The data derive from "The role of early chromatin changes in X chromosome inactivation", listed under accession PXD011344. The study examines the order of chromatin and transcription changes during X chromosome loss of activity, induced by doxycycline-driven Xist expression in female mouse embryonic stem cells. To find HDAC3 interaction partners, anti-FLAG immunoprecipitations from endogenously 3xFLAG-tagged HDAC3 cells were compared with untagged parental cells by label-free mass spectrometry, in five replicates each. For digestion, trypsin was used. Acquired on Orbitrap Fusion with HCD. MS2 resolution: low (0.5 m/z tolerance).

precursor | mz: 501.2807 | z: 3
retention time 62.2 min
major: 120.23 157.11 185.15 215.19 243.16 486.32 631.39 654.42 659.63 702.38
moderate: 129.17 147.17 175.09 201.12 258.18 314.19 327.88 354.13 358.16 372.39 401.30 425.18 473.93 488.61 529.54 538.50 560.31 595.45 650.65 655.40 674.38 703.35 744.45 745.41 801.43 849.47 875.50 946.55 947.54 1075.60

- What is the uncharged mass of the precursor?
  Evaluating 3 × (m/z − 1.00728) gives 1500.820 Da.

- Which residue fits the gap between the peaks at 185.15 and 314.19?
  A difference of 129.04 is observed; it matches glutamate (E), residue mass 129.04.

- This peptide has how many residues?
  The peptide is 13 residues long.

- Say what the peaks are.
  - 157.11: a_2
- 631.39: y_5
- 659.63: y_11^2+
- 185.15: b_2
- 744.45: y_6
- 538.50: y_9^2+
- 946.55: y_8
- 875.50: y_7
- 473.93: y_8^2+
- 147.17: y_1
- 529.54: y_9-18^2+
- 258.18: y_2-17
- 314.19: b_3
- 1075.60: y_9
- 745.41: y_6 iso1
- 947.54: y_8 iso1

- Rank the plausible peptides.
  ALELEAMLEKVQK 0.99

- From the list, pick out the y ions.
  y1, y5, y6, y7, y8, y9 and y11.